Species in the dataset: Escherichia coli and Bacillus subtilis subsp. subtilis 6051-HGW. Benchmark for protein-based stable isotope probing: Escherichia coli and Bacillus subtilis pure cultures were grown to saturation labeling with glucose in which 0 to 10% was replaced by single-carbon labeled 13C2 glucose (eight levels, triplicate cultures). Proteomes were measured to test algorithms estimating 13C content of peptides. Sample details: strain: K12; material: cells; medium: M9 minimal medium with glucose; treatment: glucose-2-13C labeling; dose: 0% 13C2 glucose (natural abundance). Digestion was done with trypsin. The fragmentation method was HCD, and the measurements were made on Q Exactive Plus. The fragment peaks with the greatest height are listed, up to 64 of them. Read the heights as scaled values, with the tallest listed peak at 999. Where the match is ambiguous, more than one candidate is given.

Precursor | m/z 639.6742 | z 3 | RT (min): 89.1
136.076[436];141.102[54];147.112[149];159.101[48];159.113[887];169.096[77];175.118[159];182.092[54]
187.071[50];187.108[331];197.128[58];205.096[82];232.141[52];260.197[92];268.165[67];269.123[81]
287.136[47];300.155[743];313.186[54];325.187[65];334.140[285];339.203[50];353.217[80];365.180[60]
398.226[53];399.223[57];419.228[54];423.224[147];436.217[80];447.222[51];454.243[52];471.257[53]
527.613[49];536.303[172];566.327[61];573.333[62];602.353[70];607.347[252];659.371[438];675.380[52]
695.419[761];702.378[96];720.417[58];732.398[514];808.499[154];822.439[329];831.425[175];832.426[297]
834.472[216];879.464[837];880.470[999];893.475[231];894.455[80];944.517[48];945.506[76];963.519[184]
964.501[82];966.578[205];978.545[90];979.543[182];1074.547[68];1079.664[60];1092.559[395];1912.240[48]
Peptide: ASQPAVGLGATAAYGAGDVLK
Probability correct: 90%
Not ruled out: none found
Mods: none
Monoisotopic mass: 1916.0003 Da
Intensity explained: 16%
Source protein: Protein TraB (traB, P41067)
Protein's organism: Escherichia coli
Residues the ladder does not order: A1-Q3, P4-T11, A16-V19
Annotated peaks:
136.076[436] immonium Y;141.102[54] n/a;147.112[149] y1+;159.101[48] n/a;159.113[887] n/a;169.096[77] n/a;175.118[159] n/a;182.092[54] n/a
187.071[50] n/a;187.108[331] n/a;197.128[58] n/a;205.096[82] n/a;232.141[52] n/a;260.197[92] y2+;268.165[67] n/a;269.123[81] b3-H2O+
287.136[47] b3+;300.155[743] n/a;313.186[54] n/a;325.187[65] n/a;334.140[285] n/a;339.203[50] n/a;353.217[80] n/a;365.180[60] n/a
398.226[53] n/a;399.223[57] n/a;419.228[54] n/a;423.224[147] n/a;436.217[80] n/a;447.222[51] n/a;454.243[52] n/a;471.257[53] n/a
527.613[49] n/a;536.303[172] n/a;566.327[61] n/a;573.333[62] n/a;602.353[70] y6+;607.347[252] n/a;659.371[438] y7+;675.380[52] n/a
695.419[761] n/a;702.378[96] n/a;720.417[58] n/a;732.398[514] n/a;808.499[154] n/a;822.439[329] y8+;831.425[175] n/a;832.426[297] n/a
834.472[216] n/a;879.464[837] n/a;880.470[999] n/a;893.475[231] y9+;894.455[80] n/a;944.517[48] n/a;945.506[76] n/a;963.519[184] n/a
964.501[82] y10+;966.578[205] n/a;978.545[90] n/a;979.543[182] n/a;1074.547[68] n/a;1079.664[60] n/a;1092.559[395] n/a;1912.240[48] n/a